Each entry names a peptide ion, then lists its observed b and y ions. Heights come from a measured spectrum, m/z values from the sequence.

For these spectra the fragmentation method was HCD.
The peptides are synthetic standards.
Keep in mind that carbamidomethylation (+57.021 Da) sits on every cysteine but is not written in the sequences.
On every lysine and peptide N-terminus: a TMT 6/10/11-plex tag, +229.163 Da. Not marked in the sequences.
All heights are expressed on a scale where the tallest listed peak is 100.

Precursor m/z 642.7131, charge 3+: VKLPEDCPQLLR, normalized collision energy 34
175.1190 52 (y1)
288.2030 4 (y2)
329.2386 11 (b1)
343.7519 28 (b2^2)
400.2939 61 (b3^2)
401.2871 4 (y3)
513.3416 30 (b5^2)
529.3456 4 (y4)
570.8551 100 (b6^2)
626.3984 17 (y5)
650.8704 57 (b7^2)
686.4965 5 (b2)
699.3968 3 (b8^2)
763.4261 37 (b9^2)
786.4291 54 (y6)
799.4503 19 (y11^2)
799.5806 4 (b3)
819.9681 12 (b10^2)
876.5101 8 (b11^2)
901.4560 12 (y7)
1030.4987 4 (y8)
1127.5514 29 (y9)
1240.6354 4 (y10)

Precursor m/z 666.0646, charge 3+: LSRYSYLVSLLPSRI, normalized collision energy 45
288.2030 6 (y2)
293.6974 40 (b3^2)
343.2543 34 (b1)
375.2350 10 (y3)
418.7450 17 (b5^2)
430.2863 16 (b2)
472.2878 98 (y4)
500.2767 42 (b6^2)
556.8187 75 (b7^2)
585.3719 53 (y5)
586.3874 15 (b3)
606.3529 59 (b8^2)
649.8690 100 (b9^2)
698.4559 9 (y6)
706.4109 18 (b10^2)
785.4880 49 (y7)
836.4828 10 (b5)
854.9954 11 (b13^2)
884.5564 50 (y8)
997.6404 14 (y9)
999.5461 9 (b6)
1112.6301 11 (b7)
1298.7306 13 (b9)

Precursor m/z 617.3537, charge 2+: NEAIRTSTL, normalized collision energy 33
132.1019 12 (y1)
233.1496 59 (y2)
320.1816 8 (y3)
344.2131 46 (b1)
407.2426 100 (b5^2)
421.2293 3 (y4)
457.7665 24 (b6^2)
473.2557 71 (b2)
501.2825 34 (b7^2)
544.2928 56 (b3)
551.8063 74 (b8^2)
577.3304 16 (y5)
657.3769 47 (b4)
690.4145 8 (y6)
761.4516 38 (y7)
890.4942 18 (y8)

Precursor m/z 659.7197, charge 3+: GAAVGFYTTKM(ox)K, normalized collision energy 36
120.0811 24 (Imm-F)
287.1917 31 (b1)
358.2288 59 (b2)
376.2757 58 (y1)
429.2659 100 (b3)
491.3120 5 (y4^2)
523.3112 7 (y2)
528.3343 82 (b4)
541.8358 6 (y5^2)
585.3558 76 (b5)
623.3675 6 (y6^2)
725.4124 10 (y8^2)
727.9240 38 (b10^2)
732.4242 74 (b6)
810.4652 8 (y10^2)
895.4875 32 (b7)
996.5352 19 (b8)
1082.6644 7 (y5)
1097.5829 16 (b9)
1449.8176 5 (y8)